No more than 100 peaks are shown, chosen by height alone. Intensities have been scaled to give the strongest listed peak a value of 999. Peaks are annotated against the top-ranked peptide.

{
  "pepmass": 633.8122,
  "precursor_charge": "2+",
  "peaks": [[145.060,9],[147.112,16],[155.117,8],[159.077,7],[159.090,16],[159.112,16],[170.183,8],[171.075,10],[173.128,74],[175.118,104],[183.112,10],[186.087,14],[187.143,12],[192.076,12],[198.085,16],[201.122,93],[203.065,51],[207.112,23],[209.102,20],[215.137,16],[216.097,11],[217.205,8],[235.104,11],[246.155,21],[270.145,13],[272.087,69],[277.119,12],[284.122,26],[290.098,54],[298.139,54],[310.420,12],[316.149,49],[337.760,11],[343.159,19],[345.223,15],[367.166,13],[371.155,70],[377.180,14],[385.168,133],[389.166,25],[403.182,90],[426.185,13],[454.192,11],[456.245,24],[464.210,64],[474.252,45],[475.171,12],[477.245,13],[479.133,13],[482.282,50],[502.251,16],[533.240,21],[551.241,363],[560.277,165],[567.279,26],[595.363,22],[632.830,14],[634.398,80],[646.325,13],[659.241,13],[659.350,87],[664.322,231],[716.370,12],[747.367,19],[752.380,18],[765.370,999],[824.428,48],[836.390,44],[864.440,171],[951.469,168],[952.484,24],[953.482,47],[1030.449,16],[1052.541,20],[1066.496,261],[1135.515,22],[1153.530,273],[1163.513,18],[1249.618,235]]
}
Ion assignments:
ion	m/z
a2	173.128
y1	175.118
b2-H2O	183.112
int. TL-CO	187.143
b2	201.122
int. SD	203.065
int. TL	215.137
int. SDS-H2O	272.087
int. SDS	290.098
b3-H2O	298.139
b3	316.149
y3	377.180
b4-H2O	385.168
int. SDSV	389.166
b4	403.182
y4	464.210
a5	474.252
b5	502.251
y5	551.241
y6	664.322
y7-H2O	747.367
y7	765.370
y8	864.440
y9	951.469
y10	1066.496
y11-H2O	1135.515
y11	1153.530
Sequence: LSDSVTLSSSDR - high, 99%
Monoisotopic mass: 1265.6099 Da
Precursor mass error: -0.1 ppm
Explained intensity: 70%
Backbone bonds with an ion: 10 of 11
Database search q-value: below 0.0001
Neutral mass: 1265.610 Da

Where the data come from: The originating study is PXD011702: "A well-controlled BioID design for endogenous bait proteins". This one is from Homo sapiens. The study develops a BioID proximity-labelling design for endogenous p53 in which a T2A-BirA* module is knocked into the TP53 locus and a base editor converts T2A cleavage into a p53-BirA* fusion, giving isogenic control and bait populations. Endogenous-design samples are compared with forced overexpression of p53-BirA* and parental controls by label-free quantification after doxorubicin treatment, in biological triplicate. Sample details: strain: HCT116; material: cells; treatment: doxorubicin and biotin; dose: doxorubicin 1 µM; biotin 50 µM; time: 24 h; medium: McCoy's 5A with dialyzed FBS; extract: streptavidin enrichment of biotinylated proteins. Enzyme: trypsin. Note that the instrument was Q Exactive. Fragment peaks have been charge-reduced to 1+ wherever their charge could be determined.